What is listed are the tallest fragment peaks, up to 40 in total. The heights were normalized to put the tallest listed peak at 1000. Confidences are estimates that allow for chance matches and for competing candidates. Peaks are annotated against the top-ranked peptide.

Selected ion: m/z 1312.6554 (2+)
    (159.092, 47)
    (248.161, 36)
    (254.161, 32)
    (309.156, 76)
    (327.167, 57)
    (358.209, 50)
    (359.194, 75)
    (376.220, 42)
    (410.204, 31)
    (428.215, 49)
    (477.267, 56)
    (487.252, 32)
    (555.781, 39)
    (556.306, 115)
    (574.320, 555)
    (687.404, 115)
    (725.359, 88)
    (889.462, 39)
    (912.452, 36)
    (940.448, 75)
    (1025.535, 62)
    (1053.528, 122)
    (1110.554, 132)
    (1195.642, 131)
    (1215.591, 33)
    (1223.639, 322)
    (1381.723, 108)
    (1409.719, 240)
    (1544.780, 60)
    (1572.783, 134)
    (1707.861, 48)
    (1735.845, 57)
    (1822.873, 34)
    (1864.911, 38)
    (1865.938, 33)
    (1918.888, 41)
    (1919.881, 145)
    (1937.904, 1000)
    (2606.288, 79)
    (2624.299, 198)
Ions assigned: immonium W = 159.092 | y2 = 248.161 | b2 = 254.161 | internal PTQ-H2O = 309.156 | internal PTQ = 327.167 | y3-H2O = 358.209 | y3-NH3 = 359.194 | y3 = 376.220 | internal PTQT = 428.215 | y4 = 477.267 | b12²⁺ = 555.781 | y5-H2O = 556.306 | y5 = 574.320 | y6 = 687.404 | b7 = 725.359 | y8 = 889.462 | a10 = 912.452 | b10 = 940.448 | a11 = 1025.535 | b11 = 1053.528 | b12 = 1110.554 | a13 = 1195.642 | y10 = 1215.591 | b13 = 1223.639 | a14 = 1381.723 | b14 = 1409.719 | a15 = 1544.780 | b15 = 1572.783 | a16 = 1707.861 | b16 = 1735.845 | b17 = 1822.873 | b18-H2O = 1919.881 | b18 = 1937.904 | parent = 2624.299
Peptide matches:
- RPEAAAEGSALGLWYYSDIPTQTK (99%)
PTMs: none; Elemental formula: C118H178N30O38; Calculated mass: 2623.2918 Da; Observed mass: 2623.296 Da; Residues the ladder does not order: R1-P2, E3-E7, G8-A10, T23-K24

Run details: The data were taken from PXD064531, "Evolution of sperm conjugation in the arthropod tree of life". Digestion was done with trypsin. MS used: Orbitrap Fusion Lumos.